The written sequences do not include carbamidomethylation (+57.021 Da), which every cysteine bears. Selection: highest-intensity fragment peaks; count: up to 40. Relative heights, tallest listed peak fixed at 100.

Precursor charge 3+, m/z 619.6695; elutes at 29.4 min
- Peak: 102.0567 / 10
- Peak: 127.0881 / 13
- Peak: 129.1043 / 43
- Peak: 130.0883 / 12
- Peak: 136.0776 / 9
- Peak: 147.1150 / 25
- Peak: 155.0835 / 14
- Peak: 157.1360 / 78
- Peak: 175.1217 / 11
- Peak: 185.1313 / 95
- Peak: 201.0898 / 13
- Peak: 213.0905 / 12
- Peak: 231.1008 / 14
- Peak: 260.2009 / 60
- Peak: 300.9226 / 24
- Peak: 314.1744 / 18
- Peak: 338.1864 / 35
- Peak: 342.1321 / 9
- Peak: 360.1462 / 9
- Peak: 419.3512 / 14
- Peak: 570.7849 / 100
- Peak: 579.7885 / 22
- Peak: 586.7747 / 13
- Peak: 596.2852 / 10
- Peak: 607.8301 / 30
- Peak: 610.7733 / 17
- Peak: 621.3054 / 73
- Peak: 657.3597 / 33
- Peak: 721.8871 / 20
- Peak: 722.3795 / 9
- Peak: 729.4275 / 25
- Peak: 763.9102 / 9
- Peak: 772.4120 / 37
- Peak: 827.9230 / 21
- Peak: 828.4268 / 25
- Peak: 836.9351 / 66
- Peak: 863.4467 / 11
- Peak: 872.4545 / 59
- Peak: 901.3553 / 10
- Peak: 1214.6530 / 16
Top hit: IAETEVGANDKPEKDIK [confident, 99%]
Elemental formula: C79H133N21O30
Theoretical neutral mass: 1855.9527 Da
Mass error: +18.3 ppm
Order taken from the database: G7-K11, P12-D15
Explained peaks: 147.1150 -> y1, 260.2009 -> y2, 729.4275 -> y6, 1214.6530 -> y11, 607.8301 -> y11^2, 657.3597 -> y12^2, 721.8871 -> y13^2, 772.4120 -> y14^2, 836.9351 -> y15^2, 872.4545 -> y16^2, 185.1313 -> b2, 314.1744 -> b3, 129.1043 -> y1-H2O, 130.0883 -> y1-NH3, 827.9230 -> y15-H2O^2, 828.4268 -> y15-NH3^2, 863.4467 -> y16-H2O^2, 157.1360 -> a2, 201.0898 -> int(AE), 213.0905 -> int(ET-H2O), 231.1008 -> int(ET), 342.1321 -> int(ETE-H2O), 360.1462 -> int(ETE), 102.0567 -> immonium E

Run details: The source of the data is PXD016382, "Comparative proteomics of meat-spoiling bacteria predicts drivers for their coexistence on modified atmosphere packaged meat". Sample details: material: bacterial cells; medium: meat simulation medium; time: exponential growth phase. The proteins underwent trypsin digestion. Spectra were acquired by HCD fragmentation; the instrument was Q Exactive HF-X.